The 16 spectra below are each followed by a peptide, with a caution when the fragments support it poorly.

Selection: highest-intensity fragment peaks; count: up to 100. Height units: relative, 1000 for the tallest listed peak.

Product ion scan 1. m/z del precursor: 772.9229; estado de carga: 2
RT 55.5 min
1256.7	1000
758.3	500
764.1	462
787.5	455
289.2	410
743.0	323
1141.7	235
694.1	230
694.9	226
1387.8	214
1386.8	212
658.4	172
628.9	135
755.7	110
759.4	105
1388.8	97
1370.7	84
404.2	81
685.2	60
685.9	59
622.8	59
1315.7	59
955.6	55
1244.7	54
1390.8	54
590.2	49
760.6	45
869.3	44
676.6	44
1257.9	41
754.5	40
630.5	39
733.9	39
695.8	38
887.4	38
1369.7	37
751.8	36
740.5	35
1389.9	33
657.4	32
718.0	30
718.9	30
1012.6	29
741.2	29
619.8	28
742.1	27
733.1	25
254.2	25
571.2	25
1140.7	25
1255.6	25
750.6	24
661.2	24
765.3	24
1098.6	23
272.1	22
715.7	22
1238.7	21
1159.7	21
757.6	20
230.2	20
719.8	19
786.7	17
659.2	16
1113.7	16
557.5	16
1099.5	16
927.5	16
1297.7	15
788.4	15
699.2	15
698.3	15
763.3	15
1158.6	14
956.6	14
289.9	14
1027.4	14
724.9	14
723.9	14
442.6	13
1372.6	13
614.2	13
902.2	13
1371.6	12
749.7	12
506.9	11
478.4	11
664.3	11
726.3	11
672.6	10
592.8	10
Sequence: (+229.16)-AK(+229.16)EPAGEN(+0.98)GGR
Confidence in the match: confident
Competing matches: -
Calculated mass: 1543.8360 Da
Species: Rattus norvegicus
Peak assignments:
y3: 289.2
y4: 404.2
y6: 590.2
y7: 661.2
y8: 758.3
y9: 887.4
y10: 1244.7
y10++: 622.8
b2: 658.4
b3: 787.5
b5: 955.6
b6: 1012.6
b7: 1141.7
b8: 1256.7
b8++: 628.9
b10: 1370.7
y3-NH3: 272.1
y8-H2O: 740.5
y9-H2O: 869.3
b8-H2O: 1238.7
a2: 630.5
p-H2O++: 764.1
y8 M+1: 759.4
b3 M+1: 788.4
b5 M+1: 956.6
b8 M+1: 1257.9
b10 M+1: 1371.6

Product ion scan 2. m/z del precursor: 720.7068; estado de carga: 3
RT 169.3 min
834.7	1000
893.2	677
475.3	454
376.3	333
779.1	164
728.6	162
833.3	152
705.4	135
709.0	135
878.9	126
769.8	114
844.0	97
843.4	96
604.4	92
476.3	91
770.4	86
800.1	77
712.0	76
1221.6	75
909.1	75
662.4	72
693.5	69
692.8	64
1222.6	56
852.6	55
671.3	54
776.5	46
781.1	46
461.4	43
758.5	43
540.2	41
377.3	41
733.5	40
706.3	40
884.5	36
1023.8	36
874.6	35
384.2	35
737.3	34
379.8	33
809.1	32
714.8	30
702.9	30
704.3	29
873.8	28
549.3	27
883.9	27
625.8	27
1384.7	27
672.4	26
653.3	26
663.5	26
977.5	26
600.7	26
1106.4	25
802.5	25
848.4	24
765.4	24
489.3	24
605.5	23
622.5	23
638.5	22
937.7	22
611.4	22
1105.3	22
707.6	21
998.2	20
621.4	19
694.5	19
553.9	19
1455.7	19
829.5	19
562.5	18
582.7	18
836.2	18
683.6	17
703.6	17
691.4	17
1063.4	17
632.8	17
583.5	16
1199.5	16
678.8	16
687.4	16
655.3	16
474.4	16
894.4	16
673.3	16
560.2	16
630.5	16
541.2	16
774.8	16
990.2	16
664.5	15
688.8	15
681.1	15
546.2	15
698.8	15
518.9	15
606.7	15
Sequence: (+229.16)-TFAIADEEDYATEVK(+229.16)
Confidence in the match: confident
Competing matches: -
Calculated mass: 2159.1040 Da
Species: Rattus norvegicus
Peak assignments:
y1: 376.3
y2: 475.3
y3: 604.4
y4: 705.4
y5: 776.5
b3: 549.3
b4: 662.4
b5: 733.5
b6: 848.4
b7: 977.5
b7++: 489.3
b9: 1221.6
b9++: 611.4
b10: 1384.7
b11: 1455.7
b11++: 728.6
b12++: 779.1
b13++: 843.4
b14++: 893.2
y5-H2O: 758.5
b12-H2O++: 769.8
b13-H2O++: 834.7
y13-H2O++ or y13-NH3++: 833.3
y1 M+1: 377.3
y2 M+1: 476.3
y3 M+1: 605.5
b4 M+1: 663.5
y4 M+1: 706.3
b9 M+1: 1222.6

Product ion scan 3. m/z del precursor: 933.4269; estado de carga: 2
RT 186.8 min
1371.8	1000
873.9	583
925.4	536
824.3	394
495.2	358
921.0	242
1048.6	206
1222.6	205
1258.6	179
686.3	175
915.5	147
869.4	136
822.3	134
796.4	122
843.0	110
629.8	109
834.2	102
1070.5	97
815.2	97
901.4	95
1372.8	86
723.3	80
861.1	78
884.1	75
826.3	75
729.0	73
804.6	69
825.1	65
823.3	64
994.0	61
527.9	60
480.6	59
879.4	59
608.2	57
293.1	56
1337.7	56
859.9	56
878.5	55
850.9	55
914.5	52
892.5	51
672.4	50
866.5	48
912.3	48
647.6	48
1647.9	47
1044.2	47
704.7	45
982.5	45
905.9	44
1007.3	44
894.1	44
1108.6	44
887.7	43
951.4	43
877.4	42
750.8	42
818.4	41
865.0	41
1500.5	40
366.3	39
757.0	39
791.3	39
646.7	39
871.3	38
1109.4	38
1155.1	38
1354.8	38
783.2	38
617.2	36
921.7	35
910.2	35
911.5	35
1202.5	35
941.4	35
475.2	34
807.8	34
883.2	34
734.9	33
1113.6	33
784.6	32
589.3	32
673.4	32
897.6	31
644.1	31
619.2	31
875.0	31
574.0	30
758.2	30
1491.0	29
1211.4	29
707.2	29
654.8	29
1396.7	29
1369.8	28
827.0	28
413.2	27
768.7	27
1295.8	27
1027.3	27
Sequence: (+229.16)-TSAC(+57.02)FEPSLDYM(+15.99)VT
Confidence in the match: likely
Competing matches: -
Peak assignments:
y3: 366.3
y5: 644.1
y8: 941.4
y9: 1070.5
b5: 796.4
b6: 925.4
b9: 1222.6
b10: 1337.7
b12: 1647.9
y7-H2O: 826.3

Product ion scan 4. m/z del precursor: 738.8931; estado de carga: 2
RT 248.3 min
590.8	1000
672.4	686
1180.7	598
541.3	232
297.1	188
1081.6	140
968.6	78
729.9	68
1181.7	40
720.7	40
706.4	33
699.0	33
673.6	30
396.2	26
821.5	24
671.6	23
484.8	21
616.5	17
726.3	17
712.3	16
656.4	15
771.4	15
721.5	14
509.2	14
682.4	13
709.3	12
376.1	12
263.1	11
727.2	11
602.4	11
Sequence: (+229.16)-ITYVDFLVYD
Confidence in the match: confident
Competing matches: -
Calculated mass: 1475.7751 Da
Peak assignments:
y2: 297.1
y3: 396.2
y4: 509.2
b4: 706.4
b5: 821.5
b6: 968.6
b7: 1081.6
b8: 1180.7
p-H2O++: 729.9
b8 M+1: 1181.7

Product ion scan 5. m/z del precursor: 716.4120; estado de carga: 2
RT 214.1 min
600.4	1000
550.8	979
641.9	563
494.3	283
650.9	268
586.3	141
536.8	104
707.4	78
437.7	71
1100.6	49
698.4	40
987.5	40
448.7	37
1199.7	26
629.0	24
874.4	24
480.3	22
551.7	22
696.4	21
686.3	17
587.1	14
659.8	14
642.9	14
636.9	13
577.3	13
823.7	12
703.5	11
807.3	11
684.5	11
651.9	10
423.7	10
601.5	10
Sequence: (+229.16)-FLSHC(+57.02)LLVTL
Confidence in the match: confident
Competing matches: -
Calculated mass: 1430.8158 Da
Peak assignments:
b5: 874.4
b5++: 437.7
b6: 987.5
b6++: 494.3
b7: 1100.6
b7++: 550.8
b8: 1199.7
b8++: 600.4
b9++: 650.9
b4-H2O: 696.4
b9-H2O++: 641.9
p-H2O++: 707.4

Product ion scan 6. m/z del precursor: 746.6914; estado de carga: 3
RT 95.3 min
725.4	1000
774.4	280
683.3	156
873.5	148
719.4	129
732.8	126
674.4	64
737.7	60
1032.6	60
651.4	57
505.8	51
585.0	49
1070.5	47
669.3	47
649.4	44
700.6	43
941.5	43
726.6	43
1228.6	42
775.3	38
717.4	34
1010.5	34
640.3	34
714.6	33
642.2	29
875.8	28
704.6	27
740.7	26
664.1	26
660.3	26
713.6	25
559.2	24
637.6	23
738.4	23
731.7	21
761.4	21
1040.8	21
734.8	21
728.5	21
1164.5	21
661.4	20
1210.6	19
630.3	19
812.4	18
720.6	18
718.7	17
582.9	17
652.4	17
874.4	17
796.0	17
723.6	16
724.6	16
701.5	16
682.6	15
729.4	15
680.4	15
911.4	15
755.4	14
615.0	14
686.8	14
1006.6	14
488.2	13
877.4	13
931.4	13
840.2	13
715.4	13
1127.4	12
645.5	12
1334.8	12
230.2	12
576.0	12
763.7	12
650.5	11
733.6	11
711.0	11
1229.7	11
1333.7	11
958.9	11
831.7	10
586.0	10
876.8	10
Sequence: (+229.16)-M(+15.99)TNYGEEGTHVGSAAALER
Confidence in the match: confident
Competing matches: -
Calculated mass: 2237.0586 Da
Species: Rattus norvegicus
Peak assignments:
y5: 559.2
y7: 717.4
y8: 774.4
y9: 873.5
y10: 1010.5
y10++: 505.8
y12++: 585.0
y13++: 649.4
b6: 941.5
b7: 1070.5
b9: 1228.6
b10++: 683.3
b11++: 732.8
b12++: 761.4
b18++: 1032.6
y13-H2O++: 640.3
b4-NH3: 738.4
b10-H2O++: 674.4
p-H2O+++: 740.7
y8 M+1: 775.3
y9 M+1: 874.4
b9 M+1: 1229.7

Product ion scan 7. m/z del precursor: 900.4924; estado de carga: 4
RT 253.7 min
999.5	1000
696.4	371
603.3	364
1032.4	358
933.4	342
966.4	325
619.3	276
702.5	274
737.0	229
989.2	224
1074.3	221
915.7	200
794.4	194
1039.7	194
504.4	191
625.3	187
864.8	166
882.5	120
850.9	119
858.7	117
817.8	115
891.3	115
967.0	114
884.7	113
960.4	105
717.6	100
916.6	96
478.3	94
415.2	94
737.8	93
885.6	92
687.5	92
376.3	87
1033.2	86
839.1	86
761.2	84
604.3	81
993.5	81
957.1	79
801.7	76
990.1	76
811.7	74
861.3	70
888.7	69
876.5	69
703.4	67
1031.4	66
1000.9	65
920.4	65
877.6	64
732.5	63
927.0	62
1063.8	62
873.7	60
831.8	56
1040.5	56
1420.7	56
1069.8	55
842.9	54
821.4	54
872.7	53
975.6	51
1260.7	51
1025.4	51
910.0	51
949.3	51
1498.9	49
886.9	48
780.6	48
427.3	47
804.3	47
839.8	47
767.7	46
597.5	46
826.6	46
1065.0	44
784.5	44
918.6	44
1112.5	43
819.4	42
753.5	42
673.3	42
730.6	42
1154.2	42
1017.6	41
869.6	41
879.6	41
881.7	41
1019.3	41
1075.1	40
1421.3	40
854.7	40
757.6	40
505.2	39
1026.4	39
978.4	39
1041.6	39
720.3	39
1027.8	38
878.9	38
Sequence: (+229.16)-LALMLNDMELVEDIFTSC(+57.02)K(+229.16)DVVVQK(+229.16) as its M+1 isotope
Confidence in the match: confident
Competing matches: -
Calculated mass: 3596.9476 Da
Species: Rattus norvegicus
Peak assignments:
y1: 376.3
y2: 504.4
y3: 603.3
y4: 702.5
y8++: 717.6
y9++: 761.2
y13++: 999.5
y14++: 1063.8
b9: 1260.7
b10++: 687.5
b14++: 915.7
b15++: 989.2
b16++: 1039.7
b5-H2O: 753.5
b17-H2O++: 1074.3
y2 M+1: 505.2
y3 M+1: 604.3
y4 M+1: 703.4

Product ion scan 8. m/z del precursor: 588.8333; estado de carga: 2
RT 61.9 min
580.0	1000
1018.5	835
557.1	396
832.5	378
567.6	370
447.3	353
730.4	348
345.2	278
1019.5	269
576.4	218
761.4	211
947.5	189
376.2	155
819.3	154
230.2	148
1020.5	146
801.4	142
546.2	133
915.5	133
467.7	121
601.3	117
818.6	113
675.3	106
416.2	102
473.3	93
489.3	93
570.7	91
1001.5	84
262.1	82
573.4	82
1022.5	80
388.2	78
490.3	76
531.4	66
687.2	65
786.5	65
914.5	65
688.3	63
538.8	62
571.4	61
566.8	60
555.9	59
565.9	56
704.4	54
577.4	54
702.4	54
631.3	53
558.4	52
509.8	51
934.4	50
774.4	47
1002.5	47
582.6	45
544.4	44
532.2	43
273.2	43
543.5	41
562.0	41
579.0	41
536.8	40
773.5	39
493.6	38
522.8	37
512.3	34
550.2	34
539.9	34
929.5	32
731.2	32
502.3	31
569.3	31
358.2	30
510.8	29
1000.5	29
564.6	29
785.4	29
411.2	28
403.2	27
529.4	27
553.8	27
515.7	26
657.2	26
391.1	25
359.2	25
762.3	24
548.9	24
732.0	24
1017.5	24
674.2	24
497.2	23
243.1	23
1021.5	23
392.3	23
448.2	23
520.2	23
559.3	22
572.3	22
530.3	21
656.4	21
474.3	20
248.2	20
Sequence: (+229.16)-DAGQEAK(+229.16)
Confidence in the match: confident
Competing matches: -
Calculated mass: 1175.6552 Da
Species: Rattus norvegicus
Peak assignments:
y1: 376.2
y2: 447.3
y3: 576.4
y4: 704.4
y5: 761.4
y6: 832.5
b1: 345.2
b2: 416.2
b3: 473.3
b4: 601.3
b5: 730.4
b6: 801.4
y3-H2O: 558.4
a2: 388.2
p-H2O++: 580.0
y2 M+1: 448.2
b3 M+1: 474.3
y3 M+1: 577.4
b5 M+1: 731.2
y5 M+1: 762.3

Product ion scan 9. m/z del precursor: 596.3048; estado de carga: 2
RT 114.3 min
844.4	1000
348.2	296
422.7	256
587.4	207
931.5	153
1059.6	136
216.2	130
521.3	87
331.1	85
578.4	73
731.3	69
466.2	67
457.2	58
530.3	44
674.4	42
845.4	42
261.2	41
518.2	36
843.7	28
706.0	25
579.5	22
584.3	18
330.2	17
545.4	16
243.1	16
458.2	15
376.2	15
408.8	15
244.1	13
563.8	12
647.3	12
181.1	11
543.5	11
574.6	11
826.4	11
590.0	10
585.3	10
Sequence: (+229.16)-IDSEGISQN
Confidence in the match: confident
Competing matches: -
Calculated mass: 1190.5982 Da
Species: Rattus norvegicus
Peak assignments:
y2: 261.2
y3: 348.2
y5: 518.2
b3: 545.4
b4: 674.4
b5: 731.3
b6: 844.4
b7: 931.5
b8: 1059.6
y3-NH3: 331.1
b6-H2O: 826.4
p-H2O++: 587.4
b6 M+1: 845.4

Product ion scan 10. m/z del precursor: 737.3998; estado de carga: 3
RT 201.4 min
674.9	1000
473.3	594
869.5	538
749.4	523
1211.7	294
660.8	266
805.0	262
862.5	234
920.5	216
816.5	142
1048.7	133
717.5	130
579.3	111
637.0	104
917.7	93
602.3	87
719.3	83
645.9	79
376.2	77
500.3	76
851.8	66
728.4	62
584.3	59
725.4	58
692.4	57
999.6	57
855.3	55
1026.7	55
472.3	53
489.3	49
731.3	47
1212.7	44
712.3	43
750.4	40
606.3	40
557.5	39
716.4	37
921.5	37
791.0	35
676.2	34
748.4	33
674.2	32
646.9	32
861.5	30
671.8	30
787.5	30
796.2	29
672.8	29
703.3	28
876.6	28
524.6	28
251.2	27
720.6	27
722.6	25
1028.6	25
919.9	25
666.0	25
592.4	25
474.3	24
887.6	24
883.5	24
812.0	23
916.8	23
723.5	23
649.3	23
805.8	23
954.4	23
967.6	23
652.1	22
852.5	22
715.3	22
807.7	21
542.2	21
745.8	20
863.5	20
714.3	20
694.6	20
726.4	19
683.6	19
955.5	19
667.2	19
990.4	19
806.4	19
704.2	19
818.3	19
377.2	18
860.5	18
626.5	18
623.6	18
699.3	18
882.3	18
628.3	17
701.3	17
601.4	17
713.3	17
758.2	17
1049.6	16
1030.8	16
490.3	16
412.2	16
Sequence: (+229.16)-AYDILDQYHIFEPK(+229.16)
Confidence in the match: confident
Competing matches: -
Calculated mass: 2209.1825 Da
Peak assignments:
y1: 376.2
y2: 473.3
y3: 602.3
y4: 749.4
y5: 862.5
y6: 999.6
y8++: 645.9
y11++: 816.5
b3: 579.3
b4: 692.4
b6: 920.5
b7: 1048.7
b8: 1211.7
b9++: 674.9
b11++: 805.0
b12++: 869.5
b13++: 917.7
y3-H2O: 584.3
y8-H2O++: 637.0
y1 M+1: 377.2
y2 M+1: 474.3
y4 M+1: 750.4
y5 M+1: 863.5
b6 M+1: 921.5
b7 M+1: 1049.6
b8 M+1: 1212.7

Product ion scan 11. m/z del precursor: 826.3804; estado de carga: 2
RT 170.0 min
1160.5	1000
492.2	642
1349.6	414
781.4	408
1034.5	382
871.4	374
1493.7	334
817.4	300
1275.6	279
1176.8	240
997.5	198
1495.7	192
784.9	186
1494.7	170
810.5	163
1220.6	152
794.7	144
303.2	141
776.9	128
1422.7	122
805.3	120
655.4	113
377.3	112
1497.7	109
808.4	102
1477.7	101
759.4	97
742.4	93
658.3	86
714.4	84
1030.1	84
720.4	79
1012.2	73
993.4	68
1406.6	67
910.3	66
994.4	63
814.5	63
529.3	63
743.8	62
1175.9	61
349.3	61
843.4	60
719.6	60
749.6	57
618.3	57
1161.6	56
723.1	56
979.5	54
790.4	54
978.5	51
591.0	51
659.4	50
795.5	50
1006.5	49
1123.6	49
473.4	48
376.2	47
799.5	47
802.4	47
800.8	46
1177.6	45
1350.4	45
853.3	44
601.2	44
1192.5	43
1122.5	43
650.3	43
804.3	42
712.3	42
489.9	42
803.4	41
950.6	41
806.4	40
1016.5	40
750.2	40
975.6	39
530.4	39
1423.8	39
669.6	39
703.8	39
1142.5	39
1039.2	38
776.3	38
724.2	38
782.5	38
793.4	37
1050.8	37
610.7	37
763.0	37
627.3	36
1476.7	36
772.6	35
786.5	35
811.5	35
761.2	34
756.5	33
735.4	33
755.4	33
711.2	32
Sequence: (+229.16)-FDYSEYWEGAR
Confidence in the match: confident
Competing matches: -
Calculated mass: 1650.7517 Da
Species: Rattus norvegicus
Peak assignments:
y3: 303.2
y5: 618.3
y6: 781.4
y7: 910.3
y8: 997.5
y9: 1160.5
y10: 1275.6
b1: 377.3
b2: 492.2
b3: 655.4
b4: 742.4
b5: 871.4
b6: 1034.5
b7: 1220.6
b8: 1349.6
b9: 1406.6
b10: 1477.7
y8-H2O: 979.5
y9-H2O: 1142.5
b5-H2O: 853.3
b6-H2O: 1016.5
a1: 349.3
a3: 627.3
a4: 714.4
a6: 1006.5
a7: 1192.5
p-H2O++: 817.4
y6 M+1: 782.5
y9 M+1: 1161.6

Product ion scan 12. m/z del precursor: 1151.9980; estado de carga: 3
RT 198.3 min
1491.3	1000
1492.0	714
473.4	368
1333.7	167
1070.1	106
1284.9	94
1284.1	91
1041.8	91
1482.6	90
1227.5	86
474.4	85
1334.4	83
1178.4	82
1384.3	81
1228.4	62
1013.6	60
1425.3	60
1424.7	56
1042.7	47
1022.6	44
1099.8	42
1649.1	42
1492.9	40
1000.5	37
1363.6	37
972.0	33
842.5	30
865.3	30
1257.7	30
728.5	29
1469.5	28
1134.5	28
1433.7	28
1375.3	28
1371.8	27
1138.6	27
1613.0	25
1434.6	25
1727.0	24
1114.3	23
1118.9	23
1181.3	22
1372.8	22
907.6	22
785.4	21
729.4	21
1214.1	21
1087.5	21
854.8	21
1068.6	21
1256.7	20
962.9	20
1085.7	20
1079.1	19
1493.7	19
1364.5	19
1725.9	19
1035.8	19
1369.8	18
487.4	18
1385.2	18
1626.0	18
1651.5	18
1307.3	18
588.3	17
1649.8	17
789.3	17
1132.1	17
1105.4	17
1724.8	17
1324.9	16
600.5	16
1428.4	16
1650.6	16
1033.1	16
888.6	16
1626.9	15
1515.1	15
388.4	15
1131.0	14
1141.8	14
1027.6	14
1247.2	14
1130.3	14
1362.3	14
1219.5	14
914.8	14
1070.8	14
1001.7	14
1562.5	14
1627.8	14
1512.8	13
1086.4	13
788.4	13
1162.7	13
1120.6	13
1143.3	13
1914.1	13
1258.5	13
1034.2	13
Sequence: (+229.16)-TGVLQGGPESEVEIVK(+229.16)GSQ(+0.98)VLVTVDPK(+229.16)
Confidence in the match: probable
Competing matches: -
Calculated mass: 3452.9587 Da
Species: Rattus norvegicus
Peak assignments:
y2: 473.4
y7: 1000.5
y8: 1099.8
y14++: 972.0
b5: 728.5
b6: 785.4
b7: 842.5
b9: 1068.6
b16++: 1041.8
b17++: 1070.1
b19++: 1178.4
b20++: 1227.5
b21++: 1284.1
b22++: 1333.7
b23++: 1384.3
b24++: 1433.7
b25++: 1491.3
b10-NH3: 1138.6
b23-H2O++: 1375.3
b25-H2O++: 1482.6
a11: 1256.7
y2 M+1: 474.4
y7 M+1: 1001.7

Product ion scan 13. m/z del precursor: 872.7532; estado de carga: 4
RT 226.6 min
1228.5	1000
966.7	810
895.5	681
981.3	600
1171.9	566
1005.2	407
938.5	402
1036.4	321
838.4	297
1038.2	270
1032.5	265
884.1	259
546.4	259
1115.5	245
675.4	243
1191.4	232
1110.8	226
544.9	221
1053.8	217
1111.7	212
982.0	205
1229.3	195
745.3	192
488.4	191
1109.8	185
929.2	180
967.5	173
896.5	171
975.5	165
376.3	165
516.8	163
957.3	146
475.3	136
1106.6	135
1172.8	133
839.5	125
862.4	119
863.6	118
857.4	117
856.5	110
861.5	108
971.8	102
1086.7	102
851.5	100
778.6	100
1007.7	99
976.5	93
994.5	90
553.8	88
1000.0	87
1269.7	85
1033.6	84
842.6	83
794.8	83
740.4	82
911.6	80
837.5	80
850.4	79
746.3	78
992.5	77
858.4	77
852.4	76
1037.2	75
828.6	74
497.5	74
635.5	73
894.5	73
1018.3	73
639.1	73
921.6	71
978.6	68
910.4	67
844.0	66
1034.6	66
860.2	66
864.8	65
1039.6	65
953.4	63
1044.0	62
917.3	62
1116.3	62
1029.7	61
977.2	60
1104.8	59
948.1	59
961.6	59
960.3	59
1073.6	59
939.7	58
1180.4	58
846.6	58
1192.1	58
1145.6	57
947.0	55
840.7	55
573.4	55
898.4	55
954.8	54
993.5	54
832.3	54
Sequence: (+229.16)-VYGPVFTLYFGTK(+229.16)PTVILHGYEAVK(+229.16) as its M+1 isotope
Confidence in the match: confident
Competing matches: -
Calculated mass: 3485.9935 Da
Peak assignments:
y1: 376.3
y2: 475.3
y3: 546.4
y4: 675.4
y5: 838.4
y6: 895.5
y7: 1032.5
y7++: 516.8
y8: 1145.6
y12++: 778.6
y13++: 957.3
y14++: 1007.7
y15++: 1036.4
y16++: 1109.8
y16+++: 740.4
y17++: 1191.4
y17+++: 794.8
y24+++: 1053.8
b5: 745.3
b9: 1269.7
b13++: 966.7
b17++: 1171.9
b18++: 1228.5
b21+++: 938.5
b22+++: 981.3
b23+++: 1005.2
b7-H2O: 975.5
b5 M+1: 746.3
y5 M+1: 839.5
y6 M+1: 896.5
b7-H2O M+1: 976.5
y7 M+1: 1033.6

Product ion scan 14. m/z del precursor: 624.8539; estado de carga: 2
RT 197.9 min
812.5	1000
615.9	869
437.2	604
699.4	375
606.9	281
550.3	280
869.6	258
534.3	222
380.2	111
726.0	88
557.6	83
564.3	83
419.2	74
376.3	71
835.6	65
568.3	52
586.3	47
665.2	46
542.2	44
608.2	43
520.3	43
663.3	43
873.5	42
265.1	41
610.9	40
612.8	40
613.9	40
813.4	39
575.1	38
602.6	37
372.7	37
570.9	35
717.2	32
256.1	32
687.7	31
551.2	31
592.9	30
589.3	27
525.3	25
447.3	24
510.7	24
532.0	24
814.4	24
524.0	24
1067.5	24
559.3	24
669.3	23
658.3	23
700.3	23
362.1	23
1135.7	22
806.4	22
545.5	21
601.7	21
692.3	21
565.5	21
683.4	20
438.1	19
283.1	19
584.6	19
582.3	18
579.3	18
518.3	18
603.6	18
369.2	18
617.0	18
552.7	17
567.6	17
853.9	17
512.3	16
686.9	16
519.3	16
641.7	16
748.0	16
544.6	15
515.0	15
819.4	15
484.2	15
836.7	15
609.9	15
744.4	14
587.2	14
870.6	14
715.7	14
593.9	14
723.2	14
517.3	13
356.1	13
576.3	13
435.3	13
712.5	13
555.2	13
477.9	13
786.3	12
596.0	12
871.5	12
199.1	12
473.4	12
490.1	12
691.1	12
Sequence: (+229.16)-DQLLLGPTY
Confidence in the match: confident
Competing matches: -
Calculated mass: 1247.6964 Da
Species: Rattus norvegicus
Peak assignments:
y3: 380.2
y4: 437.2
y5: 550.3
y6: 663.3
b3: 586.3
b4: 699.4
b5: 812.5
b6: 869.6
b8: 1067.5
y2-H2O: 265.1
y3-H2O: 362.1
y4-H2O: 419.2
b3-H2O: 568.3
p-H2O++: 615.9
y4 M+1: 438.1
y5 M+1: 551.2
b3 M+1: 587.2
b4 M+1: 700.3
b5 M+1: 813.4
b6 M+1: 870.6

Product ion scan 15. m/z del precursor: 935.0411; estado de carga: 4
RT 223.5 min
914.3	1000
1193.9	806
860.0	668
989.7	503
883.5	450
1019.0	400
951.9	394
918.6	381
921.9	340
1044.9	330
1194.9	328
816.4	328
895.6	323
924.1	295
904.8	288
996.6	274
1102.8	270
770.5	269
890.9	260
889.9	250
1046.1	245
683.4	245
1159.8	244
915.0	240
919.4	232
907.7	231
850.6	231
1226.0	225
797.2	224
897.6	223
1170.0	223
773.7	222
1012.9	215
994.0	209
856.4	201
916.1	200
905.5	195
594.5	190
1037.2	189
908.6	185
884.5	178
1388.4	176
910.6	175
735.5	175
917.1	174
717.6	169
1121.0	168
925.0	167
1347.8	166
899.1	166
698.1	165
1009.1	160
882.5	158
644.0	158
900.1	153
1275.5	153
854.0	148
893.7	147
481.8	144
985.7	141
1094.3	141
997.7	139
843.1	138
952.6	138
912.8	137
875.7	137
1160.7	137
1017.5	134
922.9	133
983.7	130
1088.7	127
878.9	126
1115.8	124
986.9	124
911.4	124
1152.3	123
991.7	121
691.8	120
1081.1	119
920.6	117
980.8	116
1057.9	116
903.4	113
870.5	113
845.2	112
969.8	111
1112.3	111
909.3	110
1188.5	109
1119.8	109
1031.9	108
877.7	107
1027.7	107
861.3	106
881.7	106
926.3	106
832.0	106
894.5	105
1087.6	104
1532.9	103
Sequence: (+229.16)-FVEK(+229.16)PQVFVSNK(+229.16)INAGMYILSPAVLQR as its M+1 isotope
Confidence in the match: likely
Competing matches: (+229.16)-FVEK(+229.16)PQVFVSNK(+229.16)IN(+0.98)AGMYILSPAVLQR, unlikely; (+229.16)-FVEK(+229.16)PQVFVSN(+0.98)K(+229.16)INAGMYILSPAVLQR, unlikely
The extra dalton could be deamidation or an isotope peak.
Species: Rattus norvegicus
Peak assignments for the leading candidate:
y6: 683.4
y7: 770.5
y8: 883.5
y9: 996.6
y12: 1347.8
y19++: 1152.3
y21++: 1275.5
y24+++: 1044.9
b4++: 481.8
b6++: 594.5
b7++: 644.0
b8++: 717.6
b9: 1532.9
b12++: 1046.1
b16+++: 816.4
b17+++: 860.0
b18+++: 914.3
b19+++: 951.9
b20+++: 989.7
b21+++: 1019.0
y18++ or b13++: 1102.8
b14++ or y10: 1159.8
y8 M+1: 884.5
y9 M+1: 997.7

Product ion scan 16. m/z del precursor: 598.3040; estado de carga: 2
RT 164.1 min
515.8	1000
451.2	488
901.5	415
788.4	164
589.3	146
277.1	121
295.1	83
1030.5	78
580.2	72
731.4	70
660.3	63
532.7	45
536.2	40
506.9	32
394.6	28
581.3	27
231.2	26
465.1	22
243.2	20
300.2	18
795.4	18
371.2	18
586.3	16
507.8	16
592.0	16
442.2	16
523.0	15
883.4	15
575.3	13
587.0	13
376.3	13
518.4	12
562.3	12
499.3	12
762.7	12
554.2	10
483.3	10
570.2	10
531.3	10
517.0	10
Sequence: (+229.16)-AETEAGLEF
Confidence in the match: confident
Competing matches: -
Calculated mass: 1194.5971 Da
Species: Rattus norvegicus
Peak assignments:
y2: 295.1
y4: 465.1
y5: 536.2
b4: 660.3
b5: 731.4
b6: 788.4
b7: 901.5
b8: 1030.5
y2-H2O: 277.1
p-H2O++: 589.3

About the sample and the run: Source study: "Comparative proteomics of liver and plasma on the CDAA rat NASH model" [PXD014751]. Source organism: Rattus norvegicus. Recorded for this sample: strain: Han Wistar (RjHan:WI); time: 12 weeks on diet; diet: CDAA and CSAA animals mixed in one TMT plex. The enzyme used for digestion was trypsin. Acquisition details: instrument Orbitrap Fusion Lumos, fragmentation CID. The fragment scans are low resolution (about ±0.5 m/z).